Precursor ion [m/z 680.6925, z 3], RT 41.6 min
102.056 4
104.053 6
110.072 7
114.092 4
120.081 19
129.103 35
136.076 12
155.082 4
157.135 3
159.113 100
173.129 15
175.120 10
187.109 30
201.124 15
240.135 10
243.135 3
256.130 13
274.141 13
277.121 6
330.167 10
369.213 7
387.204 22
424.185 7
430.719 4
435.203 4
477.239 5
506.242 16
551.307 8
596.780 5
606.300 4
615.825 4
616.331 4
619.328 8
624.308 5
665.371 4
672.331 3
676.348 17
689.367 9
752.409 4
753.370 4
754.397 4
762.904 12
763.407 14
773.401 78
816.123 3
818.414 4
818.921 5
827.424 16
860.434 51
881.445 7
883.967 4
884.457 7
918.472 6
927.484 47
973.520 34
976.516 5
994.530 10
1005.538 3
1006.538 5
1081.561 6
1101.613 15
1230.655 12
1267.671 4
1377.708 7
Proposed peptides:
- SVSLEFFEKLSPGLAMER: 0.99
Modifications: none
Elemental formula: C92H146N22O28S
Calculated mass: 2039.0398 Da
Bond coverage: 15 of 17
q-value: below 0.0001
From protein: Peptidase, M24 family (DVU_0296, Q72FB8)
Precursor neutral mass: 2039.056 Da
Explained peaks: 175.120: y1 | 435.203: y3 | 506.242: y4 | 619.328: y5 | 676.348: y6 | 773.401: y7 | 387.204: y7^2 | 860.434: y8 | 430.719: y8^2 | 973.520: y9 | 1101.613: y10 | 551.307: y10^2 | 1230.655: y11 | 689.367: y12^2 | 762.904: y13^2 | 827.424: y14^2 | 883.967: y15^2 | 927.484: y16^2 | 187.109: b2 | 274.141: b3 | 1267.671: b11 | 330.167: y6-NH3^2 | 818.414: y14-H2O^2 | 918.472: y16-H2O^2 | 256.130: b3-H2O | 369.213: b4-H2O | 159.113: a2 | 155.082: int(PG) | 173.129: int(SL-CO) | 201.124: int(SL) | 243.135: int(LE) | 277.121: int(EF) | 477.239: int(SLEF) | 102.056: Imm-E | 104.053: Imm-M | 120.081: Imm-F | 763.407: y13^2+i | 818.921: y14-H2O^2+i

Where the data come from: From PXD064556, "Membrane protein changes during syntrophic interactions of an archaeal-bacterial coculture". Organisms in this study: Nitratidesulfovibrio vulgaris str. Hildenborough and Methanococcus maripaludis S2. Digestion was done with trypsin. For these measurements the instrument was Orbitrap Exploris 480 and fragmentation was done by HCD.